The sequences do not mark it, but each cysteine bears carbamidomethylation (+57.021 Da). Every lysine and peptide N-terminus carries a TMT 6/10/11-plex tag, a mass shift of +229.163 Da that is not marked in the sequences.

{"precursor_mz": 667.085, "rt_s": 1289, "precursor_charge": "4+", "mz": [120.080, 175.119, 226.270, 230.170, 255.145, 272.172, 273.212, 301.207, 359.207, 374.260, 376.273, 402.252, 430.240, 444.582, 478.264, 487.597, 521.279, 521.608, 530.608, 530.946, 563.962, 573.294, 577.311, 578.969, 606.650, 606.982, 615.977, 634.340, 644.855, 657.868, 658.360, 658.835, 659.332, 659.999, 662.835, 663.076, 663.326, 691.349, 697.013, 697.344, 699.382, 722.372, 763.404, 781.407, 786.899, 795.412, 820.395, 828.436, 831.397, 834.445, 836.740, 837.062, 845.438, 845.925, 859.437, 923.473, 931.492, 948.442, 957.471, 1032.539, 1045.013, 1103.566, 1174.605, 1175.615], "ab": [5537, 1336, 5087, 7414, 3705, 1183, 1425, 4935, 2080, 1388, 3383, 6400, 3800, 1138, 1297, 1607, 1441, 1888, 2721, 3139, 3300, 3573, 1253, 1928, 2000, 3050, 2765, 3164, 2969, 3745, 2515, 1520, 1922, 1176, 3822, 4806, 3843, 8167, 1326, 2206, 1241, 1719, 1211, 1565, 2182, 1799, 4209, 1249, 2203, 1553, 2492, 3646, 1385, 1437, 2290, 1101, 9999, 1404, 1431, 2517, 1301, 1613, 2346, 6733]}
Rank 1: ENSKREEEEQQEGGFASPR (0.99)
Modifications: only the fixed ones
Calculated mass: 2664.3145 Da
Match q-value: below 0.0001
Protein: E3 ubiquitin-protein ligase UHRF1 (UHRF1, Q96T88)
Protein positions: 623-641
Measured neutral mass: 2664.311 Da
Peak annotations:
| m/z | ion |
|---|---|
| 120.080 | imm. F |
| 175.119 | y1 |
| 230.170 | intact tag |
| 255.145 | y2-17 |
| 272.172 | y2 |
| 359.207 | b1 |
| 430.240 | y4 |
| 444.582 | b7(3+) |
| 487.597 | b8(3+) |
| 530.608 | b9(3+) |
| 530.946 | b9(3+) 13C |
| 573.294 | b10(3+) |
| 577.311 | y5 |
| 615.977 | b11(3+) |
| 634.340 | y6 |
| 657.868 | b7-17(2+) |
| 662.835 | p-17(4+) |
| 691.349 | y7 |
| 697.013 | b14(3+) |
| 697.344 | b14(3+) 13C |
| 722.372 | b8-17(2+) |
| 786.899 | b9-17(2+) |
| 795.412 | b9(2+) |
| 820.395 | y8 |
| 859.437 | b10(2+) |
| 923.473 | b11(2+) |
| 948.442 | y9 |
| 1045.013 | b14(2+) |

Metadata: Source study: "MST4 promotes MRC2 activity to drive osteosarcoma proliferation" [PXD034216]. The sample is from Homo sapiens. Cell pellets lysed in SDT buffer, FASP trypsin digestion, TMT 6-plex labelling, high-pH reverse-phase fractionation, nanoLC C18 separation, Orbitrap data-dependent top10 HCD acquisition in positive mode. Digest: trypsin. The mass spectrometer used was Orbitrap Fusion, with HCD as the fragmentation method.